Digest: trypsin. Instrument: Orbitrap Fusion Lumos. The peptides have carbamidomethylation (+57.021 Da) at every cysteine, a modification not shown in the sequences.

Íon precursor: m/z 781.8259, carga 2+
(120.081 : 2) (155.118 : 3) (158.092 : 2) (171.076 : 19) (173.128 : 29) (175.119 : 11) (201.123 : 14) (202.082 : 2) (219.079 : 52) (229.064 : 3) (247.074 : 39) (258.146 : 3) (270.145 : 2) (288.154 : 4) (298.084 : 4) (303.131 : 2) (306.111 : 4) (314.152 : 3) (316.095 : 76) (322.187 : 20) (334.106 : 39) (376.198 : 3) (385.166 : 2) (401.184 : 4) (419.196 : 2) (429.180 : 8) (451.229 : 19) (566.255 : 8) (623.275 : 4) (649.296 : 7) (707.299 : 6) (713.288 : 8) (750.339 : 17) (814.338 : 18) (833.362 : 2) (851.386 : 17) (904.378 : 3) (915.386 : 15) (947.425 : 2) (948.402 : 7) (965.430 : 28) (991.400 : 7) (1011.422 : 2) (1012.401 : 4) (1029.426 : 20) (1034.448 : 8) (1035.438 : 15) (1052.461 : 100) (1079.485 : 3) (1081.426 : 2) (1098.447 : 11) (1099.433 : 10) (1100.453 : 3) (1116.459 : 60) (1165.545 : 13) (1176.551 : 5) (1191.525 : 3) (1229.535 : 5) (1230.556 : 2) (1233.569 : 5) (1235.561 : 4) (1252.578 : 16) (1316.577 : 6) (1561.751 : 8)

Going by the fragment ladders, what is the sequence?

The precursor has m/z 781.8259 and charge 2+, which gives a neutral mass of 1561.637 Da.

y series, C-terminal residue first, counted from water plus a proton (19.018):
y1 175.119: +156.101 = R
y2 322.187: +147.068 = F
y3 451.229: +129.042 = E
y4 566.255: +115.026 = D
y5 713.288: +147.033 = M(+15.99)
y6 814.338: +101.050 = T
y7 915.386: +101.048 = T
y8 1029.426: +114.040 = N
y9 1116.459: +87.033 = S
y10 1229.535: +113.076 = L/I
y11 1316.577: +87.042 = S
The whole peptide (MH+) lies 246.07 above the last y ion, matching tentatively D + M, order unknown

b ions: N-terminus first, starting mass one proton (1.007):
b2 247.074: +246.067 = tentatively D + M, order unknown
b3 334.106: +87.032 = S

These steps get as far as [gap 246.067]SLSNTTM(ox)DEFR, leaving the gaps open. L = Leu or Ile.

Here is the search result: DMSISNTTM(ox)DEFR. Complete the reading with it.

DM weighs 246.067, for the gap of 246.067.
Calculated mass 1561.639 Da; observed 1561.637 Da.

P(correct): 99%
Matched peaks:
120.08: immonium F
158.09: y1-17
173.13: int(SI-28)
175.12: y1
201.12: int(SI)
202.08: int(SN)
219.08: a2
229.06: b2-18
247.07: b2
270.15: int(SIS-18)
288.15: int(SIS)
303.13: int(SNT)
306.11: a3
316.10: b3-18
322.19: y2
334.11: b3
419.20: int(MSIS)
429.18: b4-18
451.23: y3
566.26: y4
649.30: y5-64
713.29: y5
750.34: y6-64
814.34: y6
851.39: y7-64
915.39: y7
965.43: y8-64
1011.42: y8-18
1012.40: y8-17
1029.43: y8
1052.46: y9-64
1098.45: y9-18
1099.43: y9-17
1116.46: y9
1165.55: y10-64
1229.54: y10
1252.58: y11-64
1316.58: y11